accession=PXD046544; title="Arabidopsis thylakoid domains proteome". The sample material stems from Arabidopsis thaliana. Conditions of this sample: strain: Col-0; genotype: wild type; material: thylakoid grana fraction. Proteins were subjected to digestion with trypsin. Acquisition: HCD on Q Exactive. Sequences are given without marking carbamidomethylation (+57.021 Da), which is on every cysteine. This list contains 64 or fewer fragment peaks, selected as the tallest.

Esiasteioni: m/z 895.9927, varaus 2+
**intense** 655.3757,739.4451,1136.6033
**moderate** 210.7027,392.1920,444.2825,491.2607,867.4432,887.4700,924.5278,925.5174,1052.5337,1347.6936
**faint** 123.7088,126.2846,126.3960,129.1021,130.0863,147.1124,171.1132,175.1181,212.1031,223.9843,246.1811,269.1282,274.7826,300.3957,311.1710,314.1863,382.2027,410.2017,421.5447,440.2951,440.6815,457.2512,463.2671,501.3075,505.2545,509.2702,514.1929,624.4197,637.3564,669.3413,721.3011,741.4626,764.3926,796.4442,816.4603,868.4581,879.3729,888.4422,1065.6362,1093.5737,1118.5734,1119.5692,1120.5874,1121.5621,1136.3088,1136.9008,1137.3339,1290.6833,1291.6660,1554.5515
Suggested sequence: RLVAAIDGQPDPGGPTVK
Reliability: almost certain, 99%
Formula: C78H131N23O25 | Calculated mass: 1789.9686 Da | Mass error: +1.2 ppm | Matched intensity: 75% | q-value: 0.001 | Protein: UPF0603 protein At1g54780, chloroplastic (At1g54780, Q9ZVL6) | Residues: 221-238 | Order not shown by the fragments: R1-A4, A5-I6, G8-Q9, P10-D11, P12-G13, P15-T16
What each peak is: 129.1021: y1-H2O; 130.0863: y1-NH3; 147.1124: y1; 171.1132: internal VA; 212.1031: internal PGG; 246.1811: y2; 410.2017: internal PGGPT; 440.2951: b4; 444.2825: y4; 501.3075: y5; 509.2702: internal PGGPTV; 624.4197: b6; 637.3564: y7-H2O; 655.3757: y7; 739.4451: b7; 764.3926: b16-H2O 2+; 867.4432: y9; 887.4700: precursor-NH3 2+; 924.5278: b9; 1052.5337: y11; 1118.5734: b11-H2O; 1119.5692: b11-NH3; 1136.6033: b11; 1290.6833: b13; 1347.6936: b14